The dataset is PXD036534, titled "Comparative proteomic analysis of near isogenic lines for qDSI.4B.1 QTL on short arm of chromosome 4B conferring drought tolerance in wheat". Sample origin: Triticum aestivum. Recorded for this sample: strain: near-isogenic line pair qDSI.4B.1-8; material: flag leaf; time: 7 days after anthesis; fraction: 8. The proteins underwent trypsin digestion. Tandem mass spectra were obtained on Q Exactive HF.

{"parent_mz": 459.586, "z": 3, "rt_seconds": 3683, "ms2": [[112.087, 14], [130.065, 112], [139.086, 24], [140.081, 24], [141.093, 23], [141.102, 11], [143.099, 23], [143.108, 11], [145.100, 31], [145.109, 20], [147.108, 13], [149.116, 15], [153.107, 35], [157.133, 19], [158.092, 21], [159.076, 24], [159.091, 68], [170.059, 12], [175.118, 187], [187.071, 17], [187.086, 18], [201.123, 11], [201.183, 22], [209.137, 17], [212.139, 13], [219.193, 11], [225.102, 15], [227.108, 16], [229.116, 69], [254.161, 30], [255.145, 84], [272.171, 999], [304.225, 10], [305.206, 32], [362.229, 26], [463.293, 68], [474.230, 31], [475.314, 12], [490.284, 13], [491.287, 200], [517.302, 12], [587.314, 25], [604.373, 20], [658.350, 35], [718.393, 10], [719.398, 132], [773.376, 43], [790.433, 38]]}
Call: [+304.2054]-WIDALSDPR
P(correct): 99%
Modified residues: an iTRAQ 8-plex tag on the N-terminus; Molecular formula: C55[13C]7H97N16[15N]O18; Bonds covered: 7 of 8
Ions assigned: 272.171 y2+, 491.287 b1+, 175.118 y1+, 719.398 b3+, 255.145 y2-NH3+, 229.116 internal ID, 159.091 imm(W), 463.293 a1+, 773.376 y7+, 790.433 b4+, 658.350 y6+, 474.230 y4+, 254.161 y2-H2O+, 587.314 y5+, 159.076 internal DA-CO, 158.092 y1-NH3+, 604.373 b2+, 187.071 internal DA, 112.087 imm(R-NH3), 201.123 internal LS